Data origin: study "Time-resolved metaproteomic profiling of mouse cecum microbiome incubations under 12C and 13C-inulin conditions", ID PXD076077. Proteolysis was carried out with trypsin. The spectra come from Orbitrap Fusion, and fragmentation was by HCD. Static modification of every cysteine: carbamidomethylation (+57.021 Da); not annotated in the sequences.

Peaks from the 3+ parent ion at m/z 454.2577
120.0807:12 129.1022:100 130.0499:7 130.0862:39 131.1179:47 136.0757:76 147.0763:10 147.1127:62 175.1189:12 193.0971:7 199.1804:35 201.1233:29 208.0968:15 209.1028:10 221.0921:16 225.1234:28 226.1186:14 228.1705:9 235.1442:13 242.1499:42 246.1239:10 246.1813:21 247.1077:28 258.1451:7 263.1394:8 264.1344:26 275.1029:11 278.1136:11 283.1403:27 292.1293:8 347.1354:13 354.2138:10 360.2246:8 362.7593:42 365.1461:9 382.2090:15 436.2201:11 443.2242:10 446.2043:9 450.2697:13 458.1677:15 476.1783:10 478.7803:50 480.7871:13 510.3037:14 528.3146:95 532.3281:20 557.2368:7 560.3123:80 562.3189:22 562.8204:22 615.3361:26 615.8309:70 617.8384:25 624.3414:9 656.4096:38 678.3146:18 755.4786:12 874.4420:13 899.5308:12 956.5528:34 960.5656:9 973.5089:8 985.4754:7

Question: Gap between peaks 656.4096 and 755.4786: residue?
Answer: Delta = 99.0690; match: valine (V) (residue mass 99.0684).

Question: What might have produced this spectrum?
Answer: IQYGGSVKPANVK
How sure: high

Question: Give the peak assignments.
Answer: y1-18 = 129.1022; y1-17 = 130.0862; imm(Y) = 136.0757; y1 = 147.1127; int. YG-28 = 193.0971; int. YG = 221.0921; b2-17 = 225.1234; y2-18 = 228.1705; b2 = 242.1499; y2 = 246.1813; int. QY-28 = 264.1344; int. YGG = 278.1136; int. PAN = 283.1403; int. QY = 292.1293; y3 = 360.2246; int. YGGS = 365.1461; int. PANV = 382.2090; y9^2+ = 450.2697; y10^2+ = 478.7803; y5 = 528.3146; y11^2+ = 560.3123; y12-18^2+ = 615.3361; y12-17^2+ = 615.8309; y12^2+ = 624.3414; y6 = 656.4096; y7 = 755.4786; y9 = 899.5308; y10 = 956.5528